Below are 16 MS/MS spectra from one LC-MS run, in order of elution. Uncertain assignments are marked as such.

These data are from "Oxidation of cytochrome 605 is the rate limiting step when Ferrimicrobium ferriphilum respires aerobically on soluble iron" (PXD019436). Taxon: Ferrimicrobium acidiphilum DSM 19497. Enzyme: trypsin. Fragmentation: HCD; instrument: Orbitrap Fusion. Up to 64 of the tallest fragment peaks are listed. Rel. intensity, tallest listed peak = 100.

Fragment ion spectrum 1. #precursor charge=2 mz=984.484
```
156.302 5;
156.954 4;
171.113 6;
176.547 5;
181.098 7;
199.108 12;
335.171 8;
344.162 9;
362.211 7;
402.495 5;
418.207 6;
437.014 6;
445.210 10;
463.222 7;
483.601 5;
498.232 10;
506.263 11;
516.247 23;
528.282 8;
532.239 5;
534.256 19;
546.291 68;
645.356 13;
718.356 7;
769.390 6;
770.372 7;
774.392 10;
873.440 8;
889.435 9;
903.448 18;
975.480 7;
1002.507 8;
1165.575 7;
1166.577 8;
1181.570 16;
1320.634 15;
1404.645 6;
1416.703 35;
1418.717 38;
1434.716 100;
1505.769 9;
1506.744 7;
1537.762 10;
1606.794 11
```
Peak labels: -
Rank 1: unassigned

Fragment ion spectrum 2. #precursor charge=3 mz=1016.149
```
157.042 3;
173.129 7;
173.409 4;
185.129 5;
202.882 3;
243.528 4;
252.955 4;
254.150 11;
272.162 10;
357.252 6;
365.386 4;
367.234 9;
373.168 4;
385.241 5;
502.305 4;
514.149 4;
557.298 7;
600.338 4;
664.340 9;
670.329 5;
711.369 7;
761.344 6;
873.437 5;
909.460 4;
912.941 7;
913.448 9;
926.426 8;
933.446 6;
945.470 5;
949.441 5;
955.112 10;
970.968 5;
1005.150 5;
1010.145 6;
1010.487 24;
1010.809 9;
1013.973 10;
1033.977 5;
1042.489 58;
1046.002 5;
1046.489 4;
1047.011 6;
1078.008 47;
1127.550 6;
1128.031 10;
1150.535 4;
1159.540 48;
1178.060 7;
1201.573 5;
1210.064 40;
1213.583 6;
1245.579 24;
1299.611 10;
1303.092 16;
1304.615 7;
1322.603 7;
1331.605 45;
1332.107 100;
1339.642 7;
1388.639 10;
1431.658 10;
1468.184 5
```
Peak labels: 664.340: y6; 933.446: y9; 1339.642: y12; 670.329: y12 2+; 912.941: y17 2+; 1013.973: y19 2+; 1042.489: y20 2+; 1078.008: y21 2+; 1159.540: y22 2+; 1210.064: y23 2+; 1245.579: y24 2+; 1303.092: y25 2+; 1331.605: y26 2+; 1431.658: y28 2+; 185.129: b2; 272.162: b3; 385.241: b4; 557.298: b6; 600.338: y6-CH4SO; 761.344: y7-H2O; 1322.603: y12-NH3; 1033.977: y20-NH3 2+; 1046.002: y21-CH4SO 2+; 1150.535: y22-H2O 2+; 1178.060: y23-CH4SO 2+; 1213.583: y24-CH4SO 2+; 1299.611: y26-CH4SO 2+; 254.150: b3-H2O; 367.234: b4-H2O; 711.369: b8-H2O; 945.470: b10-H2O; 357.252: a4; 1010.145: parent-H2O 3+; 1010.487: parent-NH3 3+; 913.448: y17 2+ isotope; 1332.107: y26 2+ isotope
Rank 1: IASIGN(+0.98)ATYAGSDSEAVVSYRPGDLAM(+15.99)GEK
Confidence: good
Not ruled out: none close
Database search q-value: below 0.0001; Organism: Ferrimicrobium acidiphilum

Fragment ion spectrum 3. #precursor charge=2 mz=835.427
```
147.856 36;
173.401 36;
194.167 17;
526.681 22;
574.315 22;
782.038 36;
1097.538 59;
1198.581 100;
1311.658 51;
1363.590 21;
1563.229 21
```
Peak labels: 1097.538: y10; 1198.581: y11; 1311.658: y12
Rank 1: TGSILTGN(+0.98)FAM(+15.99)ATQIK
Confidence: speculative
Not ruled out: TGSILTGNFAM(+15.99)ATQ(+0.98)IK [speculative]
Localization is not certain.

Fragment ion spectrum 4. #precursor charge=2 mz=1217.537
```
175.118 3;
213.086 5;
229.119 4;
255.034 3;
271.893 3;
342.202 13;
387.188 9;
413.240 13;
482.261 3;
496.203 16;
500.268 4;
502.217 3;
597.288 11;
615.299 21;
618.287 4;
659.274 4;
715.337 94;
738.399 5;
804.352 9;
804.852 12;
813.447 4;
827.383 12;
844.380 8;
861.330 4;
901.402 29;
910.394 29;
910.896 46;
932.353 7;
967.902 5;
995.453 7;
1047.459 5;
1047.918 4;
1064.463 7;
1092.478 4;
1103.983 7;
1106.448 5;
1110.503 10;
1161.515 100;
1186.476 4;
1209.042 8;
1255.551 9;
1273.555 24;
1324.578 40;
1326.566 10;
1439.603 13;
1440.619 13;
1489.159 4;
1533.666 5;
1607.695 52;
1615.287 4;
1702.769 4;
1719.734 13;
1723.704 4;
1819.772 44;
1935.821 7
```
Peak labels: 175.118: y1; 618.287: y5; 715.337: y6; 844.380: y7; 901.402: y8; 1064.463: y9; 1161.515: y10; 1324.578: y11; 1439.603: y12; 1607.695: y14; 804.352: y14 2+; 1819.772: y16; 910.394: y16 2+; 967.902: y17 2+; 229.119: b2; 342.202: b3; 413.240: b4; 500.268: b5; 615.299: b6; 827.383: b8; 995.453: b10; 1110.503: b11; 1273.555: b12; 1533.666: b14; 1719.734: b16; 482.261: b5-H2O; 597.288: b6-H2O; 1092.478: b11-H2O; 1255.551: b12-H2O; 213.086: int. DP; 387.188: int. DIAS; 496.203: int. PDPAD; 804.852: y14 2+ isotope; 910.896: y16 2+ isotope
Rank 1: LDIASDPDPADYPYGEPGQEQ(+0.98)R
Confidence: tentative
Not ruled out: LDIASDPDPADYPYGEPGQ(+0.98)EQR [tentative]
Localization is not certain.
Organism: Ferrimicrobium acidiphilum

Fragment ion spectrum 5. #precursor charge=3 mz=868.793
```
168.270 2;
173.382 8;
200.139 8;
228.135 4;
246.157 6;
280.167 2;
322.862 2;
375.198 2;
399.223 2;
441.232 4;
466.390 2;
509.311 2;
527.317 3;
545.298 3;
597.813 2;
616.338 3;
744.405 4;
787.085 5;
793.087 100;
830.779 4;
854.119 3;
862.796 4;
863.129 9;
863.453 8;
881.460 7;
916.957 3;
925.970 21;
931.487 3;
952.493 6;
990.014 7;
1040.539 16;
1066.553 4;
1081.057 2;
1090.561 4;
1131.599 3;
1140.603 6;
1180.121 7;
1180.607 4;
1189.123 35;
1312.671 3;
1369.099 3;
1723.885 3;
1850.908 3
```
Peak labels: 246.157: y2; 375.198: y3; 545.298: y5; 616.338: y6; 744.405: y7; 881.460: y8; 441.232: y8 2+; 952.493: y9; 597.813: y11 2+; 1850.908: y17; 925.970: y17 2+; 990.014: y18 2+; 1040.539: y19 2+; 1140.603: y21 2+; 1189.123: y22 2+; 793.087: y22 3+; 830.779: y23 3+; 228.135: b2; 1723.885: b16; 1180.121: b22 2+; 863.453: y8-H2O; 916.957: y17-H2O 2+; 1081.057: y20-H2O 2+; 1131.599: y21-H2O 2+; 1180.607: y22-NH3 2+; 200.139: a2; 862.796: parent-H2O 3+; 863.129: parent-NH3 3+; 399.223: int. PTVT; 527.317: int. PTVTK
Rank 1: NLPTVTKPTSQ(+0.98)LEELAHQAAVEAR
Confidence: good
Not ruled out: none close
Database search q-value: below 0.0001; Organism: Ferrimicrobium acidiphilum

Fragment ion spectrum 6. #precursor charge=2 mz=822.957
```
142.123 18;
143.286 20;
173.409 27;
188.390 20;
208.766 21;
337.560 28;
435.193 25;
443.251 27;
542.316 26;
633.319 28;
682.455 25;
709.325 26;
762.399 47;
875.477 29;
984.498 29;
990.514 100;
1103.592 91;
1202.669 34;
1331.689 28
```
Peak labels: 762.399: y7; 875.477: y8; 990.514: y9; 1103.592: y10; 1202.669: y11; 1331.689: y12; 443.251: b4; 542.316: b5
Rank 1: ITVQ(+0.98)VLDITDSQAIK
Confidence: good
Not ruled out: none close
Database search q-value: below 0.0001; Organism: Ferrimicrobium acidiphilum

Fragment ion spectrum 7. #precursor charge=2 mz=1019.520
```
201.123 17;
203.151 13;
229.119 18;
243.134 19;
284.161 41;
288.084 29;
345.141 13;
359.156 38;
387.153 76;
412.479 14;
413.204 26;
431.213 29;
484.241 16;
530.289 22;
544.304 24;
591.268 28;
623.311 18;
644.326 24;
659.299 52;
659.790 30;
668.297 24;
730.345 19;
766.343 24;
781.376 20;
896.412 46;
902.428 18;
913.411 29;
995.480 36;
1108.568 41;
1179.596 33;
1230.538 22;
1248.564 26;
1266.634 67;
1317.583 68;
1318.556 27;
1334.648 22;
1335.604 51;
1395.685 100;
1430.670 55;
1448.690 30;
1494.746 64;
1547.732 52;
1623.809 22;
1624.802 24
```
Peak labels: 644.326: y7; 781.376: y8; 896.412: y9; 995.480: y10; 1108.568: y11; 1179.596: y12; 1266.634: y13; 1395.685: y14; 1494.746: y15; 1623.809: y16; 201.123: b2; 544.304: b5; 284.161: b3-H2O; 431.213: int. STLE; 484.241: int. PSVAE; 1624.802: y16 isotope
Rank 1: ISTLEVESALVDHPSVAEAA
Confidence: firm
Not ruled out: none close
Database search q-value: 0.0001; Organism: Ferrimicrobium acidiphilum

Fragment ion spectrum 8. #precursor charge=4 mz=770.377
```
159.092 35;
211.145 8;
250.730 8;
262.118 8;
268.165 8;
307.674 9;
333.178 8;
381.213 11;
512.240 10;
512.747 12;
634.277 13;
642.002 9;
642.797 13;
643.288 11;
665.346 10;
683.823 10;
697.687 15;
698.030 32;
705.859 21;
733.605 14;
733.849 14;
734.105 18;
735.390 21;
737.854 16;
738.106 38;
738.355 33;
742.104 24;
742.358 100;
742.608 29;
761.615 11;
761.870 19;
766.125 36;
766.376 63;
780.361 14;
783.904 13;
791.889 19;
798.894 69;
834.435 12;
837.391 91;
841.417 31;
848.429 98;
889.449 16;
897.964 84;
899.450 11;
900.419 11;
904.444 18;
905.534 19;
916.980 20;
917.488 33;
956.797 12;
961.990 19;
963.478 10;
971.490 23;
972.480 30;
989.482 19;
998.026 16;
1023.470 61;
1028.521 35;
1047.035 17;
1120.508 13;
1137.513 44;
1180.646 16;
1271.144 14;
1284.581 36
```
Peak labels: 381.213: y3; 665.346: y5; 333.178: y5 2+; 780.361: y6; 837.391: y7; 1023.470: y8; 512.240: y8 2+; 1137.513: y9; 1284.581: y10; 642.797: y10 2+; 956.797: y25 3+; 742.104: y26 4+; 211.145: b2; 268.165: b3; 705.859: b14 2+; 798.894: b15 2+; 848.429: b16 2+; 897.964: b17 2+; 971.490: b18 2+; 1028.521: b19 2+; 634.277: y10-NH3 2+; 683.823: y11-NH3 2+; 889.449: b17-NH3 2+; 766.125: parent-NH3 4+; 262.118: int. FN; 159.092: imm W; 512.747: y8 2+ isotope; 766.376: parent-NH3 4+ isotope
Rank 1: LPGTTASTN(+0.98)NARPQWVVFNWGDFHSFK
Confidence: tentative
Not ruled out: LPGTTASTNN(+0.98)ARPQWVVFNWGDFHSFK [speculative]; LPGTTASTNNARPQ(+0.98)WVVFNWGDFHSFK [speculative]
Localization is not certain.
Organism: Ferrimicrobium acidiphilum

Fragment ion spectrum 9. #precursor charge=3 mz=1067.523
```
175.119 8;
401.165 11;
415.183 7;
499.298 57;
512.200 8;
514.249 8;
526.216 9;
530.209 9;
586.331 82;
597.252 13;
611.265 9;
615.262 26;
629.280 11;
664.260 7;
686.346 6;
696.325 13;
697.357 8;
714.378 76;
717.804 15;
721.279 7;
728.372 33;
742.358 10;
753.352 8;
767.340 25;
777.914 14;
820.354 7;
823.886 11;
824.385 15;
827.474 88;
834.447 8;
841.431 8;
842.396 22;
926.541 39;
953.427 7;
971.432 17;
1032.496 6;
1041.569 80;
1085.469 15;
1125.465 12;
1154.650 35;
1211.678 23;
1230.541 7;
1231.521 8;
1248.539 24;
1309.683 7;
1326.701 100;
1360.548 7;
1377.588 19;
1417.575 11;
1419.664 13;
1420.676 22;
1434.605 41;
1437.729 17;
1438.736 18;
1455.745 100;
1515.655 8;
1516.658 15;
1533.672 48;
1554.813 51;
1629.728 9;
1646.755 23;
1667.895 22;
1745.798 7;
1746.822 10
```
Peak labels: 175.119: y1; 499.298: y4; 586.331: y5; 827.474: y7; 926.541: y8; 1041.569: y9; 1154.650: y10; 1211.678: y11; 1326.701: y12; 1455.745: y13; 728.372: y13 2+; 1554.813: y14; 777.914: y14 2+; 1667.895: y15; 834.447: y15 2+; 615.262: b6; 842.396: b8; 971.432: b9; 1085.469: b10; 1248.539: b11; 1377.588: b12; 1434.605: b13; 1533.672: b14; 1646.755: b15; 697.357: y6-NH3; 1309.683: y12-NH3; 1437.729: y13-H2O; 526.216: b5-H2O; 597.252: b6-H2O; 696.325: b7-H2O; 824.385: b8-H2O; 953.427: b9-H2O; 1231.521: b11-NH3; 1360.548: b12-NH3; 1417.575: b13-NH3; 1515.655: b14-H2O; 1629.728: b15-NH3; 401.165: int. VEN(+0.98)G; 415.183: int. AVED; 1438.736: y13-H2O isotope
Rank 1: EAVEDAVQENYEGVIVEN(+0.98)GLDVIQSPNLR
Confidence: tentative
Not ruled out: none close

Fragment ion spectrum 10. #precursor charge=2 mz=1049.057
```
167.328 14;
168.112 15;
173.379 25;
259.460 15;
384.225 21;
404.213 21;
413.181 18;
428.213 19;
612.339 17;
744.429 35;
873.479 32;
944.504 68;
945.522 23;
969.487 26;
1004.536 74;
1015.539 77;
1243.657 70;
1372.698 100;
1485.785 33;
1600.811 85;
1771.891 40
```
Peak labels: 404.213: y4; 744.429: y7; 873.479: y8; 944.504: y9; 1015.539: y10; 1243.657: y12; 1372.698: y13; 1485.785: y14; 1600.811: y15; 384.225: b5; 612.339: b7; 969.487: b10
Rank 1: LAAAGLDLEDLAAQ(+0.98)LQVEGAK
Confidence: firm
Not ruled out: none close
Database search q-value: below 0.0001; Organism: Ferrimicrobium acidiphilum

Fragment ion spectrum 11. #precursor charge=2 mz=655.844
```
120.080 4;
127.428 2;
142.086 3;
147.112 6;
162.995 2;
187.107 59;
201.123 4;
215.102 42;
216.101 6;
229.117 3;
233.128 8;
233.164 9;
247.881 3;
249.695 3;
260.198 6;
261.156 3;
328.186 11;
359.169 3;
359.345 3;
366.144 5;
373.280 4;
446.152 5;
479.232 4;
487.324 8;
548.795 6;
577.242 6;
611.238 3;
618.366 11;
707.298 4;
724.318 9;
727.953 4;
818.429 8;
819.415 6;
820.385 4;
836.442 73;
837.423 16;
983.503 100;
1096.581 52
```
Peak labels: 147.112: y1; 260.198: y2; 373.280: y3; 487.324: y4; 618.366: y5; 836.442: y6; 983.503: y7; 1096.581: y8; 548.795: y8 2+; 215.102: b2; 328.186: b3; 819.415: y6-NH3; 187.107: a2; 366.144: int. FW(+31.99); 479.232: int. IFW(+31.99); 577.242: int. W(+31.99)MNL; 120.080: imm F
Rank 1: DVIFW(+31.99)MNLLK
Confidence: good
Not ruled out: none close
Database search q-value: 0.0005

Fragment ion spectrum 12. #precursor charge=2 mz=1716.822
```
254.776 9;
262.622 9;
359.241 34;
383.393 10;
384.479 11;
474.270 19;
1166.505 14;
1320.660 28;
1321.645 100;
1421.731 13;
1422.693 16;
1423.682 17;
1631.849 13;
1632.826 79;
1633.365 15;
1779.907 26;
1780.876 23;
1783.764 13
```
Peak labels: 359.241: y3; 474.270: y4; 1321.645: y12; 1422.693: y13; 1632.826: y15; 1779.907: y16; 1166.505: b13
Rank 1: GGTAYFAEGPGASPNYIFPLTPSTNFSVDN(+0.98)LAR
Confidence: tentative
Not ruled out: none close

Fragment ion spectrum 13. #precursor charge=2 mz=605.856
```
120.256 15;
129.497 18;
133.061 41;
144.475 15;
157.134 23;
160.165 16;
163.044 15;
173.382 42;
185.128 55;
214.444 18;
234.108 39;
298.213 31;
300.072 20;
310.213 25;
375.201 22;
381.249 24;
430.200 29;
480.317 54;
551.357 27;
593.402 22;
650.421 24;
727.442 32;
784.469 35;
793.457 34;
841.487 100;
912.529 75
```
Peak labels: 133.061: y1; 234.108: y2; 381.249: b4; 480.317: b5; 593.402: b6; 310.213: int. IPV
Rank 1: LGIPVIAVVDTN
Confidence: good
Not ruled out: none close
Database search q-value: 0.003; Organism: Ferrimicrobium acidiphilum

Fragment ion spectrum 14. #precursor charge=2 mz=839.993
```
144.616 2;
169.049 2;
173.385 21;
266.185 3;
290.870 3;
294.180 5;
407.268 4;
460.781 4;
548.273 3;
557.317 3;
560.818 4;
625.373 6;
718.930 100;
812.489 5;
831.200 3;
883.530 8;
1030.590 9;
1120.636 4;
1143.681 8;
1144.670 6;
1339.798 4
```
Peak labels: 812.489: y8; 883.530: y9; 1030.590: y10; 1143.681: y11; 1339.798: y13; 718.930: y14 2+; 1144.670: b11-H2O; 294.180: int. PPV; 407.268: int. IPPV; 625.373: int. PPVLFA
Rank 1: EIPPVLFAPVVEAVAK
Confidence: good
Not ruled out: none close
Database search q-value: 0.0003; Organism: Ferrimicrobium acidiphilum

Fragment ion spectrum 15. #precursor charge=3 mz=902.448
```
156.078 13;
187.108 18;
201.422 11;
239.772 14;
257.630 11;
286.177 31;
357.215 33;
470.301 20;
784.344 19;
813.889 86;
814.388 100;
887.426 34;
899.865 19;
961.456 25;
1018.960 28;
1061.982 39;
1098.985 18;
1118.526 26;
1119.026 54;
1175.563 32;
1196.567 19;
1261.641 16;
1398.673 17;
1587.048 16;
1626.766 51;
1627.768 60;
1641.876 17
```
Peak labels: 156.078: y1; 784.344: y7; 1196.567: y11; 1398.673: y13; 1626.766: y15; 813.889: y15 2+; 887.426: y16 2+; 1061.982: y19 2+; 1118.526: y20 2+; 187.108: b2; 286.177: b3; 357.215: b4; 470.301: b5; 814.388: y15 2+ isotope; 1119.026: y20 2+ isotope; 1627.768: y15 isotope
Rank 1: SVVALLSDFFPMTTGELIHVDGGYH
Confidence: good
Not ruled out: none close
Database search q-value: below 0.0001; Organism: Ferrimicrobium acidiphilum

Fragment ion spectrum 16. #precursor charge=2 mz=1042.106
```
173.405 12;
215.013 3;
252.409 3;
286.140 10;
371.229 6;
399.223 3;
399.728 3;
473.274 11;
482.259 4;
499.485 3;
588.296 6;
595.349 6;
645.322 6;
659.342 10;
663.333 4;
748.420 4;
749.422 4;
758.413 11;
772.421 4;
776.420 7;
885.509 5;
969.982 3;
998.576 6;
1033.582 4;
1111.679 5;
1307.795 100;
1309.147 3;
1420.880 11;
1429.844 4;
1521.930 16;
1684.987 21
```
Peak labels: 473.274: y5; 588.296: y6; 659.342: y7; 772.421: y8; 885.509: y9; 998.576: y10; 1111.679: y11; 1307.795: y13; 1420.880: y14; 1521.930: y15; 1684.987: y16; 286.140: b3; 399.223: b4; 663.333: b6; 776.420: b7; 645.322: b6-H2O; 758.413: b7-H2O; 371.229: a4; 748.420: a7; 1033.582: parent-NH3 2+
Rank 1: VEGIYTLPVILLLADPTAGK
Confidence: firm
Not ruled out: none close
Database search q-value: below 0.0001; Organism: Ferrimicrobium acidiphilum